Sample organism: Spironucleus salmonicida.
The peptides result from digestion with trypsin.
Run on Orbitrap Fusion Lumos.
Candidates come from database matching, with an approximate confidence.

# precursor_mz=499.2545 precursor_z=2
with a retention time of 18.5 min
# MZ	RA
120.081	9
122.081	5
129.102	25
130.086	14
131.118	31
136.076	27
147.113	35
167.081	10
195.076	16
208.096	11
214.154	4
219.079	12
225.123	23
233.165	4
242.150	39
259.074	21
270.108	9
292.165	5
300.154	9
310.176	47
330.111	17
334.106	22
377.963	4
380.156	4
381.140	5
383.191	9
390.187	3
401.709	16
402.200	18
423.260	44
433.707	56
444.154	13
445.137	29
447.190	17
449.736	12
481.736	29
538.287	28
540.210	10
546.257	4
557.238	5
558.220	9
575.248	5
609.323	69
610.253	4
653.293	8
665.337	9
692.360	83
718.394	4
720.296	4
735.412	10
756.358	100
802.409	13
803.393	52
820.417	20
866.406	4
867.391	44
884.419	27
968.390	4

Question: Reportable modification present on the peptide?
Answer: Yes, it carries oxidation on M3.

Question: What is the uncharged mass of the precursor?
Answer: By the relation M = (m/z − 1.00728) × 2, M is 996.494 Da.

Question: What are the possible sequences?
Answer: IQM[+15.9949]ADLYK
Reliability: near certain, 99%

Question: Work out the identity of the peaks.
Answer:
| m/z | ion |
|---|---|
| 147.113 | y(1) |
| 310.176 | y(2) |
| 423.260 | y(3) |
| 538.287 | y(4) |
| 609.323 | y(5) |
| 756.358 | y(6) |
| 884.419 | y(7) |
| 242.150 | b(2) |
| 575.248 | b(5) |
| 129.102 | y(1)-H2O |
| 130.086 | y(1)-NH3 |
| 292.165 | y(2)-H2O |
| 692.360 | y(6)-CH4SO |
| 820.417 | y(7)-CH4SO |
| 866.406 | y(7)-H2O |
| 867.391 | y(7)-NH3 |
| 433.707 | y(7)-H2O++ |
| 225.123 | b(2)-NH3 |
| 557.238 | b(5)-H2O |
| 558.220 | b(5)-NH3 |
| 214.154 | a(2) |
| 219.079 | internal M[+15.9949]A |
| 300.154 | internal ADL |
| 334.106 | internal M[+15.9949]AD |
| 447.190 | internal M[+15.9949]ADL |
| 136.076 | Y immonium |

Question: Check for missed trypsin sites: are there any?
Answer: Zero.